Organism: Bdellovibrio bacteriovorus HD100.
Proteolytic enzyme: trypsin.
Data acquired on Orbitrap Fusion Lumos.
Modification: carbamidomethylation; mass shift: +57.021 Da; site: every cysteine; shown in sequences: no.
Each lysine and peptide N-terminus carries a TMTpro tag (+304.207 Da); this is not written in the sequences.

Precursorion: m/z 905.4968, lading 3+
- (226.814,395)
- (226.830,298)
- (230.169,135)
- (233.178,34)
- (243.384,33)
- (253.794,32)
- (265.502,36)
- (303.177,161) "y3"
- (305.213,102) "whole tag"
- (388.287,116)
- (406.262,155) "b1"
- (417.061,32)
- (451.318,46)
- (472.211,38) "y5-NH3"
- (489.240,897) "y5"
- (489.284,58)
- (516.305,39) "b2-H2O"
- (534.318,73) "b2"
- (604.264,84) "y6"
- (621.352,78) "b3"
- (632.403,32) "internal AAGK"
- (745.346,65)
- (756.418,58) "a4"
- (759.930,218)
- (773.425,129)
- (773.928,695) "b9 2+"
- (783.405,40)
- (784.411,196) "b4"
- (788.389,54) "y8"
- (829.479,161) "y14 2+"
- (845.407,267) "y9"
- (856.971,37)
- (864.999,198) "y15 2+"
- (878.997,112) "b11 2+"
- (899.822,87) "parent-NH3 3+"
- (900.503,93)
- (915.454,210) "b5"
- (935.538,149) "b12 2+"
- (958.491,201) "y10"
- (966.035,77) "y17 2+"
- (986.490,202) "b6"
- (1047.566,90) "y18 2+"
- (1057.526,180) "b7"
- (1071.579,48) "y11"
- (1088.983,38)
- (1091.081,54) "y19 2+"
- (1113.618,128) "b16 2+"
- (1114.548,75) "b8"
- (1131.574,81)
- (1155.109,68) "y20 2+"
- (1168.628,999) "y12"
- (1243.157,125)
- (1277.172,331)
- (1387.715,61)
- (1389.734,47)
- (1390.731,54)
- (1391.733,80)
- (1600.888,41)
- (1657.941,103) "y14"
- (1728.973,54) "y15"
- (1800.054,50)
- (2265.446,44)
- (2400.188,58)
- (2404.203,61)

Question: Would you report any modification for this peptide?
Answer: Nope.

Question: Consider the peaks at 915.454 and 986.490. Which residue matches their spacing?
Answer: The match is alanine (A): gap 71.036, residue mass 71.037.

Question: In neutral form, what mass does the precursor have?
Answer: Computed: 2713.469 Da. Method: (m/z − 1.00728) × 3.

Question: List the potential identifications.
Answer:
1. TQSYMAAGKPIIGAIDGEGAR (prob. 99%)

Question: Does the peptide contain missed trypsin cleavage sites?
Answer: There are none.

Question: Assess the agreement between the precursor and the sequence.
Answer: theoretical_mz=905.4979; error=-1.2 ppm.

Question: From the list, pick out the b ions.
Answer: b1, b2, b3, b4, b5, b6, b7, b8, b9, b11, b12 and b16.